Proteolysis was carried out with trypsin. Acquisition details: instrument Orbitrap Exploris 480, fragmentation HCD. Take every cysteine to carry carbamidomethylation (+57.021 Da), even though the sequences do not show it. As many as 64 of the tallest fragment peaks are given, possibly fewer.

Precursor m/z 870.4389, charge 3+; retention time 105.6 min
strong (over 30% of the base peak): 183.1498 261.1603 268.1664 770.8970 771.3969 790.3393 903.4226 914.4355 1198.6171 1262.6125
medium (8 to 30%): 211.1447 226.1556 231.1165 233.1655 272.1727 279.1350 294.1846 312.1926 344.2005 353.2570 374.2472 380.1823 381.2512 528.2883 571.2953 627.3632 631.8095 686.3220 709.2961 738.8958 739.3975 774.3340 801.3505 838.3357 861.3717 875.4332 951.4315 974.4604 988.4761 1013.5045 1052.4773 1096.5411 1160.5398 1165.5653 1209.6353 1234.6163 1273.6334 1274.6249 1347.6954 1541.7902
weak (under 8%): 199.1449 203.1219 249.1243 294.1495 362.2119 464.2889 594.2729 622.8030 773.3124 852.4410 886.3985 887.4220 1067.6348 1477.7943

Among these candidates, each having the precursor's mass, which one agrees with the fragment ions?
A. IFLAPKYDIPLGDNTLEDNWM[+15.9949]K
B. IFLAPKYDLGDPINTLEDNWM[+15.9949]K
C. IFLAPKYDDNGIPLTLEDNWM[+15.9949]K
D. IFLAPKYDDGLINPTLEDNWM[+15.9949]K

Option C: IFLAPKYDDNGIPLTLEDNWM[+15.9949]K. How many b and y ions does each candidate match? 8 for A, 8 for B, 13 for C and 8 for D.

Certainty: 99%
Fragment assignments:
  233.17 a2+
  261.16 b2+
  268.17 internal GIP
  294.15 y2+
  294.18 internal PLT-H2O
  312.19 internal PLT
  374.25 b3+
  381.25 internal GIPL
  594.27 y4+
  622.80 y10-H2O++
  631.81 y10++
  709.30 y5+
  838.34 y6+
  951.43 y7+
  988.48 y8-CH4SO+
  1052.48 y8+
  1165.57 y9+
  1198.62 y10-CH4SO+
  1234.62 b11+
  1262.61 y10+
  1347.70 b12+